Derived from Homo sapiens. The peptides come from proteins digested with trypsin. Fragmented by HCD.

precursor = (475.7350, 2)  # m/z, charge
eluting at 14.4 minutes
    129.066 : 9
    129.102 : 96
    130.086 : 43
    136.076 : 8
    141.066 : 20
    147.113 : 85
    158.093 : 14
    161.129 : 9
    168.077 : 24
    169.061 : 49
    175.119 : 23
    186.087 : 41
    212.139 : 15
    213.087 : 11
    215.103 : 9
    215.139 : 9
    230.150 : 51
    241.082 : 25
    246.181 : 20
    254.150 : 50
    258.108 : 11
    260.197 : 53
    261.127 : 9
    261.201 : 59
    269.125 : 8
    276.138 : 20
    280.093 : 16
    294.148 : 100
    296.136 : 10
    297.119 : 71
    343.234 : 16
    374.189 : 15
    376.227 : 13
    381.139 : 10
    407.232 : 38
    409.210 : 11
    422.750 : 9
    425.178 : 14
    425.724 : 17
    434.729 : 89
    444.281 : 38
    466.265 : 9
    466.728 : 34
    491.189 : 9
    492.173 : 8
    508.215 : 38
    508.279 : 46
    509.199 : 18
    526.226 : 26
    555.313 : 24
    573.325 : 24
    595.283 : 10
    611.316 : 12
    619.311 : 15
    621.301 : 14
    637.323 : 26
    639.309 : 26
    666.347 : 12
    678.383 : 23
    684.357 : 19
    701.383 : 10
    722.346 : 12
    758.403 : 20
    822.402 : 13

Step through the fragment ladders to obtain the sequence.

The neutral mass is 949.455 Da for the 2+ precursor at m/z 475.7350.

y series | from C-terminus | start H2O + H+ (19.018):
y1 147.113: +128.095 = K
y2 294.148: +147.035 = M(+15.99)
y3 407.232: +113.084 = L/I
y4 508.279: +101.047 = T
y5 637.323: +129.044 = E
y7 822.402: +185.079 = possibly A + N, or G + Q (order not shown)
Subtracting the last y ion from MH+: 128.06 = Q

The steps fix Q[gap 185.079]ETLM(+15.99)K, where a mass stands for residues that they leave open. L stands for leucine or isoleucine, which have the same mass.

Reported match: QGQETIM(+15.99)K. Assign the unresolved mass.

The gap of 185.079 is GQ, calculated 185.080.
Whole peptide: calculated 949.454 Da, measured 949.455.

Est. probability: 0.99
Ion assignments: y(1)-H2O (129.102); y(1)-NH3 (130.086); y(1) (147.113); a(2) (158.093); b(2)-H2O (168.077); b(2)-NH3 (169.061); b(2) (186.087); internal-TI (215.139); y(2)-CH4SO (230.150); internal-QE (258.108); internal-IM(+15.99) (261.127); y(2)-H2O (276.138); y(2) (294.148); b(3)-H2O (296.136); b(3)-NH3 (297.119); y(3)-CH4SO (343.234); y(6)-H2O++ (374.189); y(3) (407.232); b(4)-H2O (425.178); y(4)-CH4SO (444.281); prec-H2O++ (466.728); y(4) (508.279); b(5)-H2O (526.226); y(5)-CH4SO (573.325); y(5)-H2O (619.311); y(5) (637.323); b(6)-H2O (639.309); y(6)-CH4SO (701.383); y(7)-CH4SO (758.403); y(7) (822.402)